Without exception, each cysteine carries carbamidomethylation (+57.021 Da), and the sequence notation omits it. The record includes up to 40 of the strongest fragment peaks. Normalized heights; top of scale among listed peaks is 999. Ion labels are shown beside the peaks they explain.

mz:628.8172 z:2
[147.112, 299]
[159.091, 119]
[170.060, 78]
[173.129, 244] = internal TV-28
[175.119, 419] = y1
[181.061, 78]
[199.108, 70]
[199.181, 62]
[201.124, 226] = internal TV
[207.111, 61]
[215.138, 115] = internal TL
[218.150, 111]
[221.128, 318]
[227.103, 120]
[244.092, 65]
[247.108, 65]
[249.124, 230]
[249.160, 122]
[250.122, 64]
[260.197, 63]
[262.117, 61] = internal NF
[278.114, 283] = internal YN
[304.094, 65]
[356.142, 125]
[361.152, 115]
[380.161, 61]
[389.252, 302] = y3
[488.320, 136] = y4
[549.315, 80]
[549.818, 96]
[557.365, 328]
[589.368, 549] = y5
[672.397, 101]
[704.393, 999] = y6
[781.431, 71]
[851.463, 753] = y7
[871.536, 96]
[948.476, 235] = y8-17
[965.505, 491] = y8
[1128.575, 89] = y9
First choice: GAYNFDTVTLR (confidence 99%)
Mods: none
Formula: C56H85N15O18
Monoisotopic mass: 1255.6197 Da
Explained intensity: 62%
Bond coverage: 8 of 10
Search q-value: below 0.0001

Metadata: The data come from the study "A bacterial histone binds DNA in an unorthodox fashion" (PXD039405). Sample conditions: organism: Bdellovibrio bacteriovorus; material: cells; extract: whole cell extract; method: Q Exactive, HCD, 120 min gradient. Digestion enzyme: trypsin. Spectra were acquired by HCD fragmentation.